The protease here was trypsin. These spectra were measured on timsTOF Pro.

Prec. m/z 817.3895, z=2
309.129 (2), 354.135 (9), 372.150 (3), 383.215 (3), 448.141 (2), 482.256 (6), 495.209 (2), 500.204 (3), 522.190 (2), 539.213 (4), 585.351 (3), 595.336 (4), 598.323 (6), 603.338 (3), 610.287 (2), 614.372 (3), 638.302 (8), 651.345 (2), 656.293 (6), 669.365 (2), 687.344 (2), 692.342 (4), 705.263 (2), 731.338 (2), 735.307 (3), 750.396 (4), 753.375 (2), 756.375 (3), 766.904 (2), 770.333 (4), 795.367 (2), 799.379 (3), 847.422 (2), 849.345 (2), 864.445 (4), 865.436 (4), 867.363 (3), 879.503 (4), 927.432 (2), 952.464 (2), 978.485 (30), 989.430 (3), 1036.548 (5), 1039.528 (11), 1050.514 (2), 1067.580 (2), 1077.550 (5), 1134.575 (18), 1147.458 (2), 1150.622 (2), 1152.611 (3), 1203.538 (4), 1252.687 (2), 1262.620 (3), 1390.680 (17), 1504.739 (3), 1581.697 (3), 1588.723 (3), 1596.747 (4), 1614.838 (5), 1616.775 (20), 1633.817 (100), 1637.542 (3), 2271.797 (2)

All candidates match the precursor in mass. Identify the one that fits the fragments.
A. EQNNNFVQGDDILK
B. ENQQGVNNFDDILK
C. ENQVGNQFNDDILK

Pick B, ENQQGVNNFDDILK. How many b and y ions does each candidate match? 4 for A, 13 for B and 7 for C.

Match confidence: high
Marked peaks: 603.338 -> y5 | 750.396 -> y6 | 864.445 -> y7 | 978.485 -> y8 | 1077.550 -> y9 | 1134.575 -> y10 | 1262.620 -> y11 | 1390.680 -> y12 | 1504.739 -> y13 | 372.150 -> b3 | 500.204 -> b4 | 656.293 -> b6 | 770.333 -> b7 | 847.422 -> y7-NH3 | 687.344 -> y12-NH3++ | 354.135 -> b3-H2O | 539.213 -> b5-H2O | 638.302 -> b6-H2O | 867.363 -> b8-NH3